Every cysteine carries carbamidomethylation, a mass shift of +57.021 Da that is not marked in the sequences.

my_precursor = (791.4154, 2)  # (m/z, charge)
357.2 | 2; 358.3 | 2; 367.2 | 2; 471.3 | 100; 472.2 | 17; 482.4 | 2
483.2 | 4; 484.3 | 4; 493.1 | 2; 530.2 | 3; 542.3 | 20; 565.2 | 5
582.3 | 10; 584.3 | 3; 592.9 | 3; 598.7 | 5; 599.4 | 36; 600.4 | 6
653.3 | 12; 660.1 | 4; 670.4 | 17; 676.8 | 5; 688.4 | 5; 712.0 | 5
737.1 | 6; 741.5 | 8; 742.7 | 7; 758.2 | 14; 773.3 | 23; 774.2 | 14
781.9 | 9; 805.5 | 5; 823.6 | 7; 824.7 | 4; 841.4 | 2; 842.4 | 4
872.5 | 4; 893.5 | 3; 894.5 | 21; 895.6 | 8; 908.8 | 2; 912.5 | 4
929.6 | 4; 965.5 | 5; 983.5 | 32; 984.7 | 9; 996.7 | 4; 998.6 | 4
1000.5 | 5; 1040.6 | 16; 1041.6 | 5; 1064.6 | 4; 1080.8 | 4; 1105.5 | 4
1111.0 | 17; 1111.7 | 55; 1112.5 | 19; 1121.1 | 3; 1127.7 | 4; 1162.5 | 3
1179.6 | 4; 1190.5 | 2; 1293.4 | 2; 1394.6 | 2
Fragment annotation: 471.3 y4 | 1111.7 b12 | 599.4 y6 | 983.5 b10 | 894.5 b9-18 | 542.3 y5 | 1112.5 b12 isotope | 472.2 y4 isotope | 670.4 y7 | 1040.6 b11 | 653.3 b6 | 582.3 b5 | 741.5 y8 | 895.6 b9-18 isotope | 823.6 b8-18 | 600.4 y6 isotope | 1041.6 b11 isotope | 1000.5 y11 | 965.5 b10-18 | 824.7 b8-18 isotope | 929.6 y10 | 483.2 b4 | 842.4 y9 | 357.2 y3-17 | 841.4 b8 | 1190.5 b13-18
Best candidate: [Delta:H(2)C(2)]-EVEVVASTAAGAPAQR
Assignment confidence: 0.90
PTMs: an acetaldehyde adduct on the N-terminus
Theoretical neutral mass: 1580.8158 Da
Error: +0.3 ppm
Bonds covered: 9 of 15
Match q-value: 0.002
Precursor neutral mass: 1580.816 Da
Order not fixed by the main ion series: E1-V4, P13-R16

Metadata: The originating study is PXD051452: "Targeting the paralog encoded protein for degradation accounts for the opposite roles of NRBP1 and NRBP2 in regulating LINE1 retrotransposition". The sample analysed here came from Homo sapiens. The sample: strain: MCF-7; material: cells; extract: immunoprecipitate, in-gel trypsin digest. Enzyme: trypsin. MS2 resolution: low (0.5 m/z tolerance).